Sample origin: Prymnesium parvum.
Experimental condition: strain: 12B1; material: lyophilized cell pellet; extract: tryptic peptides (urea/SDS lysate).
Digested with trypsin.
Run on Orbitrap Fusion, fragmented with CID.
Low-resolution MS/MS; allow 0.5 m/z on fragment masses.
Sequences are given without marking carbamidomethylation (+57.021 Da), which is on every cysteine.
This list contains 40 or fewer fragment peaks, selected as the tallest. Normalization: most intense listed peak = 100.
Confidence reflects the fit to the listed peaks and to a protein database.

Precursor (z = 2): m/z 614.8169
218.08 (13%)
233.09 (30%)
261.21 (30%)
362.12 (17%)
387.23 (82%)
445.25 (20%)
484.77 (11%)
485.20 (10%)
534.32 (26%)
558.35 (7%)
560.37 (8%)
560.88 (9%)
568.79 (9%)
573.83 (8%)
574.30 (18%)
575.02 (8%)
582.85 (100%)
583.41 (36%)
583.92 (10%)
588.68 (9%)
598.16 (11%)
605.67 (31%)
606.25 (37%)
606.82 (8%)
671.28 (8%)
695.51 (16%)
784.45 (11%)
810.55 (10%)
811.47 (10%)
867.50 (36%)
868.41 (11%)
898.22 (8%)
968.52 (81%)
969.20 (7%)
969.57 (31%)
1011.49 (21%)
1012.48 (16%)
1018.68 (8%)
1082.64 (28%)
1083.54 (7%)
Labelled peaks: 218.08: y2; 233.09: a2; 261.21: b2; 362.12: b3; 445.25: y4; 484.77: y9++; 534.32: b5; 558.35: y5; 606.25: prec-H2O++; 671.28: b6; 695.51: y6; 784.45: b7; 810.55: y7; 867.50: y8; 868.41: y8 isotope; 898.22: b8; 968.52: y9; 1011.49: b9; 1012.48: b9 isotope; 1082.64: b10; 1083.54: b10 isotope
Candidates:
1. M[+15.9949]ITGDHLNIAK (0.99)
PTMs: oxidation on M1
Share of listed intensity explained: 52%
From protein: Plasma membrane ATPase (AB1Y20_014485, A0AB34IDV0)
Species: Prymnesium parvum
Order not fixed by the main ion series: M1-I2